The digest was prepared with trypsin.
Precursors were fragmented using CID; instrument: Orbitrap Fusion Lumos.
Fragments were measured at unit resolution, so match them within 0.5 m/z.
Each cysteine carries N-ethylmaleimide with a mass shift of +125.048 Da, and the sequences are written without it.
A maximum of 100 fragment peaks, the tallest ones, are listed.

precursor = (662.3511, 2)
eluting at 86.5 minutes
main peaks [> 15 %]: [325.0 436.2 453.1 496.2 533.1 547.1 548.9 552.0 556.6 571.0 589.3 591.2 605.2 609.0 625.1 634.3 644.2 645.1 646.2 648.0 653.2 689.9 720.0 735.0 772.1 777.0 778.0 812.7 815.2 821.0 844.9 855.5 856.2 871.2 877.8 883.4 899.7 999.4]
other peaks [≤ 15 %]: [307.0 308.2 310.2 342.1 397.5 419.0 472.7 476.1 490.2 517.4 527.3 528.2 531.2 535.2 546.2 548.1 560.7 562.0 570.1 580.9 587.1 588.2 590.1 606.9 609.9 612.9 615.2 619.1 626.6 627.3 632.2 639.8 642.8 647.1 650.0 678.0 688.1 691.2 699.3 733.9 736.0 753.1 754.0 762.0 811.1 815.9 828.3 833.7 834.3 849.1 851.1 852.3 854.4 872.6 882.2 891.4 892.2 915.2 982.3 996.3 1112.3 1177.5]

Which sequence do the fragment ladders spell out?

With m/z 662.3511 and charge 2+, the precursor has a neutral mass of 1322.688 Da.

The y series goes from the C-terminus, and its starting value is water plus a proton (19.018):
y2 310.2: +291.2 = a gap consistent with K/Q + Y
y 496.2: +186.0 = a gap consistent with W, or A + D, or E + G, or S + V
y 625.1: +128.9 = E
y 772.1: +147.0 = F
y 871.2: +99.1 = V
y 999.4: +128.2 = K/Q
y 1112.3: +112.9 = L/I
Taking the last y ion from MH+ leaves 211.4 = a gap consistent with N + P

b ions, from the N-terminus, starting at a proton (1.007):
b 325.0: +324.0 = a gap of unknown composition
b 453.1: +128.1 = K/Q
b 552.0: +98.9 = V
b 699.3: +147.3 = F
b 828.3: +129.0 = E
b 915.2: +86.9 = S
b 1177.5: +262.3 = a gap consistent with D + F, or D + M(+15.99), or M + M, or V + Y
What is left from the last b ion to MH+ less water: 128.2 = K/Q

Given the precursor mass, the b ion at 915.2 and the y ion at 310.2 break bonds that are 99.3 apart: V
Given the precursor mass, the b ion at 1177.5 and the y ion at 310.2 break bonds that are 163.0 apart: Y

What the steps support is [211.4 Da]L(K/Q)VFESVY(K/Q); they leave the rest open. Mass does not tell L from I, so L stands for either.

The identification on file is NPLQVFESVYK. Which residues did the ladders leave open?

Gap 211.4 -> NP (211.096)
The whole peptide comes to 1322.687 Da, against 1322.688 measured.

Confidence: very strong, 99%
Ions assigned:
ion	m/z
b3-H2O	307.0
b3-NH3	308.2
y2	310.2
b3	325.0
b4-NH3 or y7^2	436.2
b4	453.1
y4	496.2
b5-NH3	535.2
b5	552.0
y10^2	605.2
y5	625.1
prec-H2O^2	653.2
b6	699.3
y6	772.1
b7	828.3
y7	871.2
b8	915.2
y8	999.4
y9	1112.3
b10	1177.5